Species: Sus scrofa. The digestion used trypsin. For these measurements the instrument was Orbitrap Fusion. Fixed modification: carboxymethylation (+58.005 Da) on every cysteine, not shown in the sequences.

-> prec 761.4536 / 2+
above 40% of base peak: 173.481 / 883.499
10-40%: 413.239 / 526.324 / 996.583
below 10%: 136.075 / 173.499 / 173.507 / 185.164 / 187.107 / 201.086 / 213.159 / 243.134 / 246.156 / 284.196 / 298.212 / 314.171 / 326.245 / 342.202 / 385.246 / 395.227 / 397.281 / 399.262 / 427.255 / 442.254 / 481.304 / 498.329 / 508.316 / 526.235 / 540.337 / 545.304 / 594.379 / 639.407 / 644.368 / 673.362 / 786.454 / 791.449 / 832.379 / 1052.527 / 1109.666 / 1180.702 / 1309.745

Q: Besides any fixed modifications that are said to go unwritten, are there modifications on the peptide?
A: None to report.

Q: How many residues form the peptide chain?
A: Residue count: 14.

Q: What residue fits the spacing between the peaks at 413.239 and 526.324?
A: The observed gap, 113.085, agrees with the residue mass of leucine or isoleucine (L/I), 113.084.

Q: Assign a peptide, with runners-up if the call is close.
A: VLEALIPLQGLEAR
Posterior probability: 0.99

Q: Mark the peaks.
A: 185.16 [a2+] | 201.09 [internal-EA] | 213.16 [b2+] | 243.13 [internal-LE] | 246.16 [y2+] | 298.21 [internal-ALI] | 314.17 [internal-LEA] | 342.20 [b3+] | 385.25 [a4+] | 395.23 [b4-H2O+] | 413.24 [b4+] | 427.26 [internal-LEAL] | 442.25 [y8++] | 498.33 [a5+] | 508.32 [b5-H2O+] | 526.32 [b5+] | 545.30 [y5+] | 639.41 [b6+] | 673.36 [y6+] | 883.50 [y8+] | 996.58 [y9+] | 1109.67 [y10+] | 1180.70 [y11+] | 1309.75 [y12+]